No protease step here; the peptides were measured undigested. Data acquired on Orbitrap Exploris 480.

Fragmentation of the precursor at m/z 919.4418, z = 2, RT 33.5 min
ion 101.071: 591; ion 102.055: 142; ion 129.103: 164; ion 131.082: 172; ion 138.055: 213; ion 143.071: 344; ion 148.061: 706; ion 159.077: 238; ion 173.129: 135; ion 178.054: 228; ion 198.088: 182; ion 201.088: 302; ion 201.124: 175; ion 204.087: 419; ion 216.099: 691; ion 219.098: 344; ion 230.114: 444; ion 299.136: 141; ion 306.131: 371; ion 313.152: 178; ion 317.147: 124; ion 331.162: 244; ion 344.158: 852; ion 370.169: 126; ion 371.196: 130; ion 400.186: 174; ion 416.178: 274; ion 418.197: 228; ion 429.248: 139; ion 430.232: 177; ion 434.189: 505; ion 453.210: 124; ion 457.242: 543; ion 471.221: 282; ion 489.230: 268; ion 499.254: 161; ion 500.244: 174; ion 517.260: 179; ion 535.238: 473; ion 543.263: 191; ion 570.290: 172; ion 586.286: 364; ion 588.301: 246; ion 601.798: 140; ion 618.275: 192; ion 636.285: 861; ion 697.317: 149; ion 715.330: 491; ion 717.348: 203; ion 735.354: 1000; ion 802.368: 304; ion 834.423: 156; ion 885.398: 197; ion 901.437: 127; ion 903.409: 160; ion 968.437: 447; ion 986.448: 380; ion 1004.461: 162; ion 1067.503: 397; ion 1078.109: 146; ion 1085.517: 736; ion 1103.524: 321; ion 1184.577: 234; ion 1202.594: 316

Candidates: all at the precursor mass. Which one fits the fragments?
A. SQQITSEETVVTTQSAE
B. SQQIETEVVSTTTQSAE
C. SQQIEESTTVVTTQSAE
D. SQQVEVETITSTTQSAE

Answer: C, SQQIEESTTVVTTQSAE. Match counts for b and y ions: 15 for A, 11 for B, 18 for C and 10 for D.

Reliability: high, 99%
Peak identities: y1 at 148.061, y2 at 219.098, y3 at 306.131, y4 at 434.189, y5 at 535.238, y6 at 636.285, y7 at 735.354, y8 at 834.423, b2 at 216.099, b3 at 344.158, b4 at 457.242, b5 at 586.286, b6 at 715.330, b7 at 802.368, b8 at 903.409, b9 at 1004.461, b10 at 1103.524, b11 at 1202.594, y2-H2O at 201.088, y4-H2O at 416.178, y6-H2O at 618.275, y7-H2O at 717.348, b2-H2O at 198.088, b6-H2O at 697.317, b8-H2O at 885.398, b9-H2O at 986.448, b10-H2O at 1085.517, b11-H2O at 1184.577, a4 at 429.248, SA-CO internal at 131.082, SA internal at 159.077, TV-CO internal at 173.129, TV internal at 201.124, TQ internal at 230.114, TQS-H2O internal at 299.136, TTQ-H2O internal at 313.152, TQS internal at 317.147, TTQ internal at 331.162, QIE internal at 371.196, TTQS internal at 418.197, VTTQ internal at 430.232, QQIE internal at 499.254, Q immonium at 101.071, E immonium at 102.055